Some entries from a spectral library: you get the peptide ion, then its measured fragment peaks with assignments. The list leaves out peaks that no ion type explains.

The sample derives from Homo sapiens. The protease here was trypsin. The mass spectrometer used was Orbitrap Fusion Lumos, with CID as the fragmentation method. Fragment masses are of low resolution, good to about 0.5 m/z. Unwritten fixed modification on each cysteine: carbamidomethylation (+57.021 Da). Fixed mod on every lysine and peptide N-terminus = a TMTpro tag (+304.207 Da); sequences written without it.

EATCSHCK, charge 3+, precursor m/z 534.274
374.78, 291 = y3++ or b4-H2O++; 418.35, 184 = y4++ or b5-H2O++; 451.41, 513 = y1; 486.83, 273 = b6-H2O++;
495.76, 403 = b6++; 498.17, 430 = y5++; 528.36, 1000 = precursor-H2O+++; 575.72, 392 = b7++;
584.26, 139 = y7++; 606.30, 52 = b3; 611.35, 756 = y2; 612.33, 110 = y2 isotope;
766.35, 84 = b4; 767.18, 28 = b4 isotope; 835.42, 106 = y4; 853.34, 210 = b5;
854.31, 55 = b5 isotope; 990.53, 36 = b6
ID confidence: very strong